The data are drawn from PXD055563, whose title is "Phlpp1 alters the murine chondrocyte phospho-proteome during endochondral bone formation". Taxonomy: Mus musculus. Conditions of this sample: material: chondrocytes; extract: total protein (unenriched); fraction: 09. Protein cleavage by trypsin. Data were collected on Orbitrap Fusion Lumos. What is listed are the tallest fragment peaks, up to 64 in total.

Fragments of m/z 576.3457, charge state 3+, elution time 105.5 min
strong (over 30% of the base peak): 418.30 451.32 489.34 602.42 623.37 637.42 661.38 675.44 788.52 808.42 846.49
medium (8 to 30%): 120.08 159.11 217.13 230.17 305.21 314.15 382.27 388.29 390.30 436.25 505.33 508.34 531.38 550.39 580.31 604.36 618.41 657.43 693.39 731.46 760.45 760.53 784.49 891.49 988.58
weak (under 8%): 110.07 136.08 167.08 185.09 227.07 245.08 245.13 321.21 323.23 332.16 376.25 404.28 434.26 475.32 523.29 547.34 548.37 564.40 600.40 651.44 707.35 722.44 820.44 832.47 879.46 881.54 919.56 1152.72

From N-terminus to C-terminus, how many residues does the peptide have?
10 amino acid residues.

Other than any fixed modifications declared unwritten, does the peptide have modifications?
Yes, specifically a TMTpro tag on the N-terminus and a TMTpro tag on K10.

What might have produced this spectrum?
* (tmtpro)-IAIEDPFSVK(tmtpro) (secure, 99%)

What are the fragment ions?
120.08 (immonium F) | 217.13 (PF-28 internal) | 227.07 (ED-18 internal) | 245.08 (ED internal) | 245.13 (PF internal) | 305.21 (tag ion) | 314.15 (PFS-18 internal) | 332.16 (PFS internal) | 390.30 (a1) | 418.30 (b1) | 451.32 (y1) | 489.34 (b2) | 550.39 (y2) | 602.42 (b3) | 637.42 (y3) | 731.46 (b4) | 784.49 (y4) | 846.49 (b5) | 881.54 (y5)

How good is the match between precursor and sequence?
The computed m/z is 576.3460; the error is therefore -0.5 ppm.

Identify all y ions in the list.
y1, y2, y3, y4 and y5.